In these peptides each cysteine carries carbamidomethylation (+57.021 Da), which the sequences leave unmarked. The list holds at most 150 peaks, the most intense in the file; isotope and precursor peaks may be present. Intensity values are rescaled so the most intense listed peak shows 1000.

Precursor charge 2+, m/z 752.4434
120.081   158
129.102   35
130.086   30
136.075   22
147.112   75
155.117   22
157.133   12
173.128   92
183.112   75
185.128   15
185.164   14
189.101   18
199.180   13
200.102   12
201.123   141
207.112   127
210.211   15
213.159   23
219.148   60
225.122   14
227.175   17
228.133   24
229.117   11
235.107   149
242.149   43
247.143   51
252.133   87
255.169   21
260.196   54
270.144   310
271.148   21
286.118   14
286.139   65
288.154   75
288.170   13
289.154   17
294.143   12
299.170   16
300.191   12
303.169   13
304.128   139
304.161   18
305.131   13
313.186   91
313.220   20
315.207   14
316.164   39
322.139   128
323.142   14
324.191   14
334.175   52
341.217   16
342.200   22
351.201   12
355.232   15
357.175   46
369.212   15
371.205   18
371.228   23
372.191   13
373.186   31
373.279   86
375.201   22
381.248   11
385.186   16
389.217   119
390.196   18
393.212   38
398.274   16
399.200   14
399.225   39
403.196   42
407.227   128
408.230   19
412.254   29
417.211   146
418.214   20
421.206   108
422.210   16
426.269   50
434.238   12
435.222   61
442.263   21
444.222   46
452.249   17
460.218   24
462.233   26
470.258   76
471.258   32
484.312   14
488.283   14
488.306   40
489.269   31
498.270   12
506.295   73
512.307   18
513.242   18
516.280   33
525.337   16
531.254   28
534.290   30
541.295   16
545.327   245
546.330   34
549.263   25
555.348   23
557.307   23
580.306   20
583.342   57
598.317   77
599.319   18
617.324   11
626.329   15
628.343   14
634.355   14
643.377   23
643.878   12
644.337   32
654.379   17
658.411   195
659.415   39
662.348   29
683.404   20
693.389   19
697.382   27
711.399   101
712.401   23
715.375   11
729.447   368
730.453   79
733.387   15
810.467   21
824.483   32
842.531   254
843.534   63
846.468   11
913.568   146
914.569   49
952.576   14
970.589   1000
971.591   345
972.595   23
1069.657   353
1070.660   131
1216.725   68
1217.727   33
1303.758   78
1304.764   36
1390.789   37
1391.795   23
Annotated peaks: y1 +K (147.11) | y2 +I (260.20) | y3 +L (373.28) | y4 +D (488.31) | y5 +G (545.33) | y6 +I (658.41) | y7 +A (729.45) | y8 +I (842.53) | y9 +A (913.57) | y10 +G (970.59) | y11 +V (1069.66) | y12 +F (1216.73) | y13 +S (1303.76) | y14 +S (1390.79) | b2 +LS (201.12) | b3 +S (288.15) | b4 +F (435.22) | b5 +V (534.29) | b7 +GA (662.35) | b9 +IA (846.47) | y1-H2O (129.10) | y1-NH3 (130.09) | y10-H2O (952.58) | y13-H2O²⁺ (643.38) | b2-H2O (183.11) | b3-H2O (270.14) | b4-H2O (417.21) | b5-H2O (516.28) | b7-H2O (644.34) | a2 (173.13) | a4 (407.23) | a5 (506.30) | a7 (634.36) | internal AI-CO (157.13) | internal AI (185.13) | internal LI-CO (199.18) | internal SF-CO (207.11) | internal FV-CO (219.15) | internal LI (227.18) | internal VGA (228.13) | internal DL (229.12) | internal SF (235.11) | internal GAI (242.15) | internal FV (247.14) | internal IGD (286.14) | internal SSF-H2O (304.13) | internal FVG (304.16) | internal GAIA (313.19) | internal SFV-H2O (316.16) | internal SSF (322.14) | internal SFV (334.18) | internal VGAI (341.22) | internal DLI (342.20) | internal IAIG (355.23) | internal AIGD (357.18) | internal FVGA (375.20) | internal IGDL (399.23) | internal SSFV (421.21) | imm F (120.08) | b3-H2O isotope (271.15) | internal SSF-H2O isotope (305.13) | internal SSF isotope (323.14) | a4 isotope (408.23) | b4-H2O isotope (418.21) | internal SSFV isotope (422.21) | y5 isotope (546.33) | y13-H2O²⁺ isotope (643.88) | y6 isotope (659.42) | y7 isotope (730.45) | y8 isotope (843.53) | y9 isotope (914.57) | y10 isotope (971.59) | y10 2nd isotope (972.60) | y11 isotope (1070.66) | y12 isotope (1217.73) | y13 isotope (1304.76) | y14 isotope (1391.80)
Best hit: LSSFVGAIAIGDLIK
ID confidence: 0.99
Other candidates: none
PTMs: none
Formula: C70H118N16O20
Theoretical neutral mass: 1502.8708 Da
Error: +0.9 ppm
Matched intensity: 79%
Bond coverage: 14 of 14
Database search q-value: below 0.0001
Protein: T-complex protein 1 subunit beta (LOC116289398, A0A6P8HHW9)
Residues: 24-38

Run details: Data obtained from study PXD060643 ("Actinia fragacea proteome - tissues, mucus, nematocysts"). The origin of the sample is Actinia fragacea. Recorded for this sample: material: nematocysts; extract: SDT buffer protein extract, trypsin digest. Proteins were cut into peptides with trypsin. Spectrometer: Q Exactive HF.